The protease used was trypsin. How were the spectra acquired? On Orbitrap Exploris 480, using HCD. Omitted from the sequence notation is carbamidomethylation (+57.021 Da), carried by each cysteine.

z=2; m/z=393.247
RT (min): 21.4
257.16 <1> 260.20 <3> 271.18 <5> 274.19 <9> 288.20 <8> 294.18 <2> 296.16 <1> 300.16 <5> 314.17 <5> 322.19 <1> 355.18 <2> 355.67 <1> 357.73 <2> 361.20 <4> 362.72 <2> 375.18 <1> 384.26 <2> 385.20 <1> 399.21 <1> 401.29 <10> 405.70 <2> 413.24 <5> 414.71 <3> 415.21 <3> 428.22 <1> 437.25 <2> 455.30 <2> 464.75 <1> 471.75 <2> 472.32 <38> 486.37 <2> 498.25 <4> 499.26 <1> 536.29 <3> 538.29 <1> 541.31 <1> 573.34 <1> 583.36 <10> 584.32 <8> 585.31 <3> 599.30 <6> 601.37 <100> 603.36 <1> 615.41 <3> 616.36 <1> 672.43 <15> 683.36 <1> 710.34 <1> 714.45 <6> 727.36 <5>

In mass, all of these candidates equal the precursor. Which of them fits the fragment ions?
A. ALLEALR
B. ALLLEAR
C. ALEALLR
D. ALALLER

The answer is C, ALEALLR. In terms of matched b and y ions, the counts are 4 for A, 3 for B, 8 for C and 3 for D.

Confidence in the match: confident
Annotation:
y2-NH3: 271.18
y2: 288.20
b3-H2O: 296.16
b3: 314.17
y6^2: 357.73
y3-NH3: 384.26
b4: 385.20
y3: 401.29
y4-NH3: 455.30
y4: 472.32
y5-H2O: 583.36
y5: 601.37
y6: 714.45